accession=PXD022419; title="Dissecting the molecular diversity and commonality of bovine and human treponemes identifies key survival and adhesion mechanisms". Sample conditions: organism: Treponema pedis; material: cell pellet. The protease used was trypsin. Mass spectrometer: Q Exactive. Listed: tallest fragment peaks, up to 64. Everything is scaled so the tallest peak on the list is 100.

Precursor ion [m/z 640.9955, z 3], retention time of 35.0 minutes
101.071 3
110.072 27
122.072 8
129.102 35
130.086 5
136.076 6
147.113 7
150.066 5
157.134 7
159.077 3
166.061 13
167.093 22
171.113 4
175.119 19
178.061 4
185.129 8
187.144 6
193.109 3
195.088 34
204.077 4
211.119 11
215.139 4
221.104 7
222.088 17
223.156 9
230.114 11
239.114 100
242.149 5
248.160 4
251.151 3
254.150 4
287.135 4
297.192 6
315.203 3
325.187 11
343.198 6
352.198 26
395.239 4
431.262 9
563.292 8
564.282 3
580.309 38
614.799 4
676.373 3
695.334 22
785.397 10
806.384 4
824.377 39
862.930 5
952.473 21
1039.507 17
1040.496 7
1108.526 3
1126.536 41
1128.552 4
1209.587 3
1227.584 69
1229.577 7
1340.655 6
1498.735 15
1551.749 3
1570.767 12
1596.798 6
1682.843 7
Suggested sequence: THIAGTITSSKEDYLER (0.99)
Modified residues: none
Calculated monoisotopic mass: 1919.9589 Da
Error: +3.0 ppm
Matched intensity: 67%
Backbone bonds with an ion: 11 of 16
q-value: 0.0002
Observed mass: 1919.965 Da
Order not fixed by the main ion series: T1-H2, G5-I7, Y14-E16
Peak labels:
- 110.072: immonium H
- 136.076: immonium Y
- 157.134: internal IA-CO
- 159.077: internal GT
- 175.119: y1
- 185.129: internal IA
- 187.144: internal TI-CO
- 211.119: a2
- 215.139: internal TI
- 221.104: b2-H2O
- 223.156: internal HI-CO
- 230.114: internal AGT
- 239.114: b2
- 242.149: internal IAG
- 251.151: internal HI
- 287.135: y2-NH3
- 343.198: internal IAGT
- 352.198: b3
- 563.292: b6-H2O
- 580.309: y4
- 676.373: b7-H2O
- 695.334: y5
- 785.397: y14²⁺
- 824.377: y6
- 952.473: y7
- 1039.507: y8
- 1108.526: y9-H2O
- 1126.536: y9
- 1227.584: y10
- 1498.735: y13